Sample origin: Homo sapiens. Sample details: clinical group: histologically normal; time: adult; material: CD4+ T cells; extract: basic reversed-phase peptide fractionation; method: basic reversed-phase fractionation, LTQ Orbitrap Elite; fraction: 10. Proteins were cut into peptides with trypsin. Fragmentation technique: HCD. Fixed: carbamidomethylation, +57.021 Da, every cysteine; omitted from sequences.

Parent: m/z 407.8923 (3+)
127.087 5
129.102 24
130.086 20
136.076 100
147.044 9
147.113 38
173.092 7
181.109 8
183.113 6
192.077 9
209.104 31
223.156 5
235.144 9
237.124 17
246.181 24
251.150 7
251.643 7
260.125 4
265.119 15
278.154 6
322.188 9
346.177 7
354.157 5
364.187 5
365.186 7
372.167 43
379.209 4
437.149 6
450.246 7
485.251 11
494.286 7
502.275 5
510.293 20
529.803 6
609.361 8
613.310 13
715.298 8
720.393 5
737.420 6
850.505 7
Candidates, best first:
#1 YAHIQVTYVK 0.99
Chemical formula: C58H88N14O15
Precursor mass error: -0.2 ppm
Protein: Dedicator of cytokinesis protein 11 (DOCK11, Q5JSL3)
Location: 1830-1839
Species: Homo sapiens
Precursor neutral mass: 1220.655 Da
Residues the ladder does not order: T7-Y8
Annotated peaks: 136.076 [imm. Y], 372.167 [b3], 147.113 [y1], 209.104 [int(AH)], 129.102 [y1-18], 246.181 [y2], 130.086 [y1-17], 510.293 [y4], 237.124 [int(TY-28)], 265.119 [int(TY)], 613.310 [b5], 485.251 [b4], 322.188 [int(AHI)], 609.361 [y5], 181.109 [int(AH-28)], 346.177 [int(VTY-18)], 850.505 [y7], 494.286 [y8(2+)], 450.246 [int(AHIQ)], 251.150 [int(HI)], 737.420 [y6], 529.803 [y9(2+)], 223.156 [int(HI-28)], 720.393 [y6-17], 354.157 [b3-18], 364.187 [int(VTY)], 379.209 [int(HIQ)]